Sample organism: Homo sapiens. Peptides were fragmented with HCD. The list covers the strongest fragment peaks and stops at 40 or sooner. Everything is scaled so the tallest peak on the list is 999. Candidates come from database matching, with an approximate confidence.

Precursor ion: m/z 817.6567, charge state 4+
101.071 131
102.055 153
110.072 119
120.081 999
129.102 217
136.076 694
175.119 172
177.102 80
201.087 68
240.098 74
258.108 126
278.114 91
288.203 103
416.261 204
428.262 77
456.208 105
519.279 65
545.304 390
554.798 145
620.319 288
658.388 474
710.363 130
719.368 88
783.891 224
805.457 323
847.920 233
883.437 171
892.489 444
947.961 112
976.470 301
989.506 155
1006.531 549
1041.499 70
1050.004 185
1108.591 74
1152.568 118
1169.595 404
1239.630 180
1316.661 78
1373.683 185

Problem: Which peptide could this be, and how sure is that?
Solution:
- KGNKPDFHLAMPTEQAEGFYNSFLEQLR (confident)

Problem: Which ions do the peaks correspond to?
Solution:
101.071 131 Q immonium
102.055 153 E immonium
110.072 119 H immonium
120.081 999 F immonium
129.102 217 ?
136.076 694 Y immonium
175.119 172 y1
177.102 80 ?
201.087 68 internal-AE
240.098 74 internal-EQ-H2O
258.108 126 internal-EQ
278.114 91 internal-YN
288.203 103 y2
416.261 204 y3
428.262 77 b4
456.208 105 internal-PTEQ
519.279 65 b9++
545.304 390 y4
554.798 145 b10++
620.319 288 b11++
658.388 474 y5
710.363 130 b13-H2O++
719.368 88 b13++
783.891 224 b14++
805.457 323 y6
847.920 233 b15++
883.437 171 b16++
892.489 444 y7
947.961 112 b17++
976.470 301 b18++
989.506 155 y8-NH3
1006.531 549 y8
1041.499 70 b19-NH3++
1050.004 185 b19++
1108.591 74 b10
1152.568 118 y9-NH3
1169.595 404 y9
1239.630 180 b11
1316.661 78 y10
1373.683 185 y11

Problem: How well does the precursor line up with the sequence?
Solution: Since the calculated m/z is 817.6527, the error works out to +4.8 ppm.

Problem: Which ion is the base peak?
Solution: m/z 120.081 is assigned as F immonium, that is, the immonium ion of phenylalanine.